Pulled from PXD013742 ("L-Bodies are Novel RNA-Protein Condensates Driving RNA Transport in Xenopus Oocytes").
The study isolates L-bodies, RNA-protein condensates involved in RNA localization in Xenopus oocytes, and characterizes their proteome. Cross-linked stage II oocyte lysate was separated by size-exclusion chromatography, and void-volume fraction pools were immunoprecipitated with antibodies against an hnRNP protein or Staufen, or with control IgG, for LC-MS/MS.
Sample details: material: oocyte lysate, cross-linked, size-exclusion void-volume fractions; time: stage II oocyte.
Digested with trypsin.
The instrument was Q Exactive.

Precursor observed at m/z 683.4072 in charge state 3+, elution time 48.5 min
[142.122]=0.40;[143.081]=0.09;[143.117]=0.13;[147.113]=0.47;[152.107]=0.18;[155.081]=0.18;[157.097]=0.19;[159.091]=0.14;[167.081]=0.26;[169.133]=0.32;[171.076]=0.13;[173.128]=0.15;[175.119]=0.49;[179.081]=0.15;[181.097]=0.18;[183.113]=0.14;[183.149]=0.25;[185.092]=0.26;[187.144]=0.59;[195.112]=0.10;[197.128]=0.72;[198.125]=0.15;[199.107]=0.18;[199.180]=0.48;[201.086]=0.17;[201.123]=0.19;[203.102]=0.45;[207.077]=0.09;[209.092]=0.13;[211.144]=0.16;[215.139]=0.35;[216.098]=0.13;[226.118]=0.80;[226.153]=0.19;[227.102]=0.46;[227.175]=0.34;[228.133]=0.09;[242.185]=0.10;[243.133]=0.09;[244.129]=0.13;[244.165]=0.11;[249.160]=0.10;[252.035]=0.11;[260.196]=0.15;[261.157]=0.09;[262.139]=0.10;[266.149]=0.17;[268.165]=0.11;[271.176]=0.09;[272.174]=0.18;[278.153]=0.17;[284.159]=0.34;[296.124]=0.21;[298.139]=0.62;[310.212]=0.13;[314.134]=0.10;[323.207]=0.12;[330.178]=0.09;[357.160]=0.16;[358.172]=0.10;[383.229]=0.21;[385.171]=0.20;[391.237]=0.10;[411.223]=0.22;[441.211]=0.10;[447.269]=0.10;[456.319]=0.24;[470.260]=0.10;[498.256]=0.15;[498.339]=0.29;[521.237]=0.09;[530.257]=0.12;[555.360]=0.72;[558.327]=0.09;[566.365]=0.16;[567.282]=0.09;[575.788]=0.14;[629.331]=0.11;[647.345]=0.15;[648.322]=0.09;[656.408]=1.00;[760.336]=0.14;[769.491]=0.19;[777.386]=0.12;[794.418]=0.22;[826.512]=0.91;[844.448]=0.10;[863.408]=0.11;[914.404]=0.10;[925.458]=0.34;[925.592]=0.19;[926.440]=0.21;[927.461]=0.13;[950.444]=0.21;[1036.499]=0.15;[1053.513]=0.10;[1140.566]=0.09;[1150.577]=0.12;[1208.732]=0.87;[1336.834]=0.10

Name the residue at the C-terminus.
Arginine (R)

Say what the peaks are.
y1	175.119
a2	187.144
b2-H2O	197.128
b2	215.139
internal GPL	268.165
y2-NH3	271.176
b3-H2O	284.159
internal SPE-H2O	296.124
internal PEA	298.139
internal SPE	314.134
internal PSVV	383.229
internal SPEA	385.171
internal PEAL	411.223
y4	498.339
y5	555.360
y6	656.408
y7	769.491
y8	826.512
y12	1208.732
y13	1336.834

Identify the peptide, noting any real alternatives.
LTSPEALKPSVVGITGPLIR, 0.99

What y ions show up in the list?
y1, y4, y5, y6, y7, y8, y12 and y13.

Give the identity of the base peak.
Ion y6 is the peak at m/z 656.408: the last 6 residues (TGPLIR), charge 1+.